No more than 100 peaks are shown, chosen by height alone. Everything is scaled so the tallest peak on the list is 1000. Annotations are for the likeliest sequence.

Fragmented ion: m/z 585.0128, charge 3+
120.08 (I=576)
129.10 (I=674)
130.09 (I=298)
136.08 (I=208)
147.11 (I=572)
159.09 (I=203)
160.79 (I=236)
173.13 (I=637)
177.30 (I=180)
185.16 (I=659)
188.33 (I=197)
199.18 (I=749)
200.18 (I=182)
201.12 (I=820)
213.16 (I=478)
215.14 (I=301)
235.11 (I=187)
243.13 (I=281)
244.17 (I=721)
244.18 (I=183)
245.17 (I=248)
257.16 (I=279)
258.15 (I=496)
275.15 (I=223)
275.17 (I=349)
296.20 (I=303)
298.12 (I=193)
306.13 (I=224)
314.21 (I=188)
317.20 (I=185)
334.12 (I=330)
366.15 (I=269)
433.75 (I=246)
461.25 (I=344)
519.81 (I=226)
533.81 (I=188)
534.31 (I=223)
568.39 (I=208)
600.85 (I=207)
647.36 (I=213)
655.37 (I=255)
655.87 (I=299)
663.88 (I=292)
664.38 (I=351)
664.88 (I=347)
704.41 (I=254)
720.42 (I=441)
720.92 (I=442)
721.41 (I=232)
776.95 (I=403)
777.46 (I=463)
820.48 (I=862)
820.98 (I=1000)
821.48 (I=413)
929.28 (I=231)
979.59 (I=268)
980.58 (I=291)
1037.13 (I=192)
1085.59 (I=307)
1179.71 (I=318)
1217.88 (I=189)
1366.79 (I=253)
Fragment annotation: y1 +K at 147.11, y2 +Q at 275.17, y3 +W at 461.25, y8 at 1085.59, y10²⁺ +QI at 663.88, y11²⁺ +I at 720.42, y12²⁺ +L at 776.95, y13²⁺ +S at 820.48, b2 +IS at 201.12, b3 +L at 314.21, b10 at 1179.71, y1-H2O at 129.10, y1-NH3 at 130.09, y2-H2O at 257.16, y2-NH3 at 258.15, y10-NH3²⁺ at 655.37, b3-H2O at 296.20, a2 at 173.13, Imm-F at 120.08, Imm-W at 159.09, y10-NH3²⁺ isotope at 655.87, y10²⁺ isotope at 664.38, y10²⁺ 2nd isotope at 664.88, y11²⁺ isotope at 720.92, y11²⁺ 2nd isotope at 721.41, y12²⁺ isotope at 777.46, y13²⁺ isotope at 820.98, y13²⁺ 2nd isotope at 821.48
Potential peptides: {"ISLIQIFRAHLWQK": "99%"}
Mods: none; Molecular formula: C84H133N23O18; Calculated mass: 1752.0199 Da; Precursor error: -1.9 ppm; Share of listed intensity explained: 56%; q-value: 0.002; Taxon: Trichoplusia ni; Measured neutral mass: 1752.017 Da; Residues whose order the peaks leave open: Q5-I6, F7-H10

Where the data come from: The biological material was derived from Trichoplusia ni. Conditions of this sample: strain: High Five cells; material: purified recombinant human UBR4/KCMF1/CALM1 complex with copurified insect proteins; extract: HisTrap affinity and size-exclusion purification. Cleaved with trypsin. Which instrument and fragmentation? Orbitrap Exploris 480 and HCD.